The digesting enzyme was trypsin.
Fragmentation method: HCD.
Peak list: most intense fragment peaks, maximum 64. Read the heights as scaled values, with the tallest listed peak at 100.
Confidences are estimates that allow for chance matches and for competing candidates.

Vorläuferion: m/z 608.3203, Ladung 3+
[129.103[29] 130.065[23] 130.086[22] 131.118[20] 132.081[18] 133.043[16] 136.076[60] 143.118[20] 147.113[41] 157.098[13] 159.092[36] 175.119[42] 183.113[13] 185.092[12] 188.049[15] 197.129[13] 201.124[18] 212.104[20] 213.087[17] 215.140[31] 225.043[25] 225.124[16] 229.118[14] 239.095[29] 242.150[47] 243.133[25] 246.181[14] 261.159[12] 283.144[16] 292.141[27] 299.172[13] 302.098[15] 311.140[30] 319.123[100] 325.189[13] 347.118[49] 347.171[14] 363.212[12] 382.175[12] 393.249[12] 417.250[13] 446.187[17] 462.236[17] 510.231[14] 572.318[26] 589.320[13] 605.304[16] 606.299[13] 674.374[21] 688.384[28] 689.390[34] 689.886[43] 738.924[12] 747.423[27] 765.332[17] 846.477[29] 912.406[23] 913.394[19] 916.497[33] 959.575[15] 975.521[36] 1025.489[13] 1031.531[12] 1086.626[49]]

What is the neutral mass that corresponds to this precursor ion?
Result 1821.939 Da; calc: (m/z − 1.00728) × 3.

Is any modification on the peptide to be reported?
Yes. To be listed: carbamidomethylation on C1.

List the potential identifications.
C(+57.02)WVPGHPNIQLQFVK 0.99

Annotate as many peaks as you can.
y1+ = 147.113, y2+ = 246.181, y3+ = 393.249, y3++ = 197.129, y4++ = 261.159, y9+ = 1086.626, y12++ = 689.390, y13++ = 738.924, b2+ = 347.118, b3+ = 446.187, y1-H2O+ = 129.103, y1-NH3+ = 130.086, a1+ = 133.043, a2+ = 319.123, internal PGH = 292.141, internal PNI = 325.189, immonium W = 159.092, y12++ iso1 = 689.886
Probable second peptide in the scan: DGEDLVEEALK, 2+, precursor 609.30. Ions: b3+ = 302.098, y5+ = 589.320, y6+ = 688.384, y8+ = 916.497